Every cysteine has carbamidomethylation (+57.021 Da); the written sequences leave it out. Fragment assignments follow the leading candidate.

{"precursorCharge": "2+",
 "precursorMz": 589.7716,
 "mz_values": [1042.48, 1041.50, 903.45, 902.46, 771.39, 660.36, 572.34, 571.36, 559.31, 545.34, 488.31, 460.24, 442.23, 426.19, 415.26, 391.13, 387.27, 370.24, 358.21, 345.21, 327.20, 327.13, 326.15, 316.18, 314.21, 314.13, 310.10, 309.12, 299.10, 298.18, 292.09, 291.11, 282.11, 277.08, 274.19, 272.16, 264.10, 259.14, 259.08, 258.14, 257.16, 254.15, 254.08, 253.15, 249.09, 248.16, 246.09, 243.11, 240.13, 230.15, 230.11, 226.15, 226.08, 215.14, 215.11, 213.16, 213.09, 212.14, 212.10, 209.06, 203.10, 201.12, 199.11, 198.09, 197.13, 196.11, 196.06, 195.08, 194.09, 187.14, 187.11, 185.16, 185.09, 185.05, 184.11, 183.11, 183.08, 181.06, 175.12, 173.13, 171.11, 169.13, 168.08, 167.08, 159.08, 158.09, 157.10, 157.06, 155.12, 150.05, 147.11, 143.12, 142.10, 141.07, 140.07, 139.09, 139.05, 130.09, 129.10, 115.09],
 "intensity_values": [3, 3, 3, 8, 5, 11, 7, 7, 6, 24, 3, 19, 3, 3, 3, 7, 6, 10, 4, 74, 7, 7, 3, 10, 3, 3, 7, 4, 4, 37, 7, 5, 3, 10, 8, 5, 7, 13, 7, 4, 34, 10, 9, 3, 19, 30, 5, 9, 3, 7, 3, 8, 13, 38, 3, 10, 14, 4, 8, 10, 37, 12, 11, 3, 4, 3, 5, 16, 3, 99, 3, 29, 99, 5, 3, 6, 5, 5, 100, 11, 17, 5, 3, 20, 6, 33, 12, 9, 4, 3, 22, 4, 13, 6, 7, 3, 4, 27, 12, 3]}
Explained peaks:
129.10 → y1-H2O+
130.09 → y1-NH3+
147.11 → y1+
213.09 → b2-CH4SO+
230.15 → y2-H2O+
248.16 → y2+
249.09 → a2+
259.08 → b2-H2O+
277.08 → b2+
314.13 → int. DPT
327.13 → b3-CH4SO+
327.20 → y3-H2O+
345.21 → y3+
391.13 → b3+
442.23 → y4-H2O+
460.24 → y4+
559.31 → y5+
660.36 → y6+
771.39 → y7-NH3+
902.46 → y8+
Proposed peptide: M[Oxidation]ENQTVDPTK
Posterior probability: 0.99
Formula: C47H79N13O20S | Error: +0.1 ppm | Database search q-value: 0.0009 | Neutral mass: 1177.529 Da | Stretches of unproven order: M1-E2

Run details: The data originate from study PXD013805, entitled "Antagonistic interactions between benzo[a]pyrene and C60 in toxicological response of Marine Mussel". Source organism: Mytilus galloprovincialis. The sample: material: digestive gland. Cleavage enzyme: trypsin. Recorded on LTQ Orbitrap Velos.